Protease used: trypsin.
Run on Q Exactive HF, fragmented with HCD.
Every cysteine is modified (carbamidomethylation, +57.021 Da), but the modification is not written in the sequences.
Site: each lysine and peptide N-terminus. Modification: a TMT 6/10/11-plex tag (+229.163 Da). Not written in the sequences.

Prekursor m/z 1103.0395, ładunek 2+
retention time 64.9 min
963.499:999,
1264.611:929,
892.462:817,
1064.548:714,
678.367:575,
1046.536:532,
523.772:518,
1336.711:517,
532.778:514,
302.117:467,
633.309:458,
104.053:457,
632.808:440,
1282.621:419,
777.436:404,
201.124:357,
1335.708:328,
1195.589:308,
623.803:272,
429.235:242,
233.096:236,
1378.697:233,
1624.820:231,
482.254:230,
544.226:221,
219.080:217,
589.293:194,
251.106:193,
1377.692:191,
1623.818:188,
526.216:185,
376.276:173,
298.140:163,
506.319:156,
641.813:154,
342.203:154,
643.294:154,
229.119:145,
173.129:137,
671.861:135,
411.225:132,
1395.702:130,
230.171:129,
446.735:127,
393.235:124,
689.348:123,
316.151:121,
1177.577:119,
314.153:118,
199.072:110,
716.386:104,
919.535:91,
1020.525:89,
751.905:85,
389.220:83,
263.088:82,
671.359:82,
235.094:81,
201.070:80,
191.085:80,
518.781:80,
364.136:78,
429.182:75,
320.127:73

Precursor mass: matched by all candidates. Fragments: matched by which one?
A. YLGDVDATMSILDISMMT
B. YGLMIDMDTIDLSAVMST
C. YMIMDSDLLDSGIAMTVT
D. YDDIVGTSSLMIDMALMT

YLGDVDATMSILDISMMT, labeled A. Matching b and y ions: 12 for A, 1 for B, 1 for C and 3 for D.

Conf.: 99%
Peak identities:
104.053  imm. M
173.129  internal-SI-CO
191.085  internal-MS-CO
201.070  internal-MS-H2O
201.124  internal-SI
219.080  internal-MS
229.119  internal-LD
230.171  intact tag
233.096  y2-H2O+
235.094  internal-MM-CO
251.106  y2+
263.088  internal-MM
298.140  internal-DIS-H2O
302.117  internal-TMS-H2O
316.151  internal-DIS
320.127  internal-TMS
342.203  internal-ILD
364.136  y3-H2O+
393.235  b1+
429.235  internal-SILD
506.319  b2+
678.367  b4+
777.436  b5+
892.462  b6+
963.499  b7+
1046.536  b8-H2O+
1064.548  b8+
1177.577  b9-H2O+
1195.589  b9+
1264.611  b10-H2O+
1282.621  b10+
1377.692  b11-H2O+
1378.697  b11-H2O+ isotope
1395.702  b11+
1623.818  b13+
1624.820  b13+ isotope